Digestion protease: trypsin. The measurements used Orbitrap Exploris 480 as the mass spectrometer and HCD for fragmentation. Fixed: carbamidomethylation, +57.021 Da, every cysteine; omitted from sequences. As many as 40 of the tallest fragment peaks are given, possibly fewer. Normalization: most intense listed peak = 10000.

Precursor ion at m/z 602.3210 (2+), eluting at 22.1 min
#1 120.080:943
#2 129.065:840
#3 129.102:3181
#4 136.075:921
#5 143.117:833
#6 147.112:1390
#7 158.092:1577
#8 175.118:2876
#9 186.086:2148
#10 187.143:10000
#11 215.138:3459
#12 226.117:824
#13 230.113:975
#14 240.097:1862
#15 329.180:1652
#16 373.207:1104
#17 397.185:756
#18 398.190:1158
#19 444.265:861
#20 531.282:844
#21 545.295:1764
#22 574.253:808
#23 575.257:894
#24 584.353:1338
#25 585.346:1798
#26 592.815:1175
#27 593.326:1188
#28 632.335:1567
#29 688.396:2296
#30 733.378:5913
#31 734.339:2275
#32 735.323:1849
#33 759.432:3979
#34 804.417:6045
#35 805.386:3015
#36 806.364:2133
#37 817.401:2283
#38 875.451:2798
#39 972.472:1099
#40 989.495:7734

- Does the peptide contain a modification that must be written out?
  No.

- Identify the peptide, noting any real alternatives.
  TLNAATTENLR, 99%

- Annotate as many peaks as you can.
  158.09 = y1-NH3, 175.12 = y1, 186.09 = internal NA, 187.14 = a2, 215.14 = b2, 329.18 = b3, 531.28 = y4, 632.34 = y5, 733.38 = y6, 804.42 = y7, 875.45 = y8, 972.47 = y9-NH3, 989.50 = y9

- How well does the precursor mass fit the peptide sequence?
  The deviation from the calculated m/z of 602.3200 is +1.6 ppm.

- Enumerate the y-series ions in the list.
  y1, y4, y5, y6, y7, y8 and y9.

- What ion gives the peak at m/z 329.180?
  Assignment for m/z 329.180: b3, i.e. the first 3 residues (TLN), charge 1+.

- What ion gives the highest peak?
  m/z: 187.143 | Ion: a2 | Description: the first 2 residues (TL), charge 1+, minus CO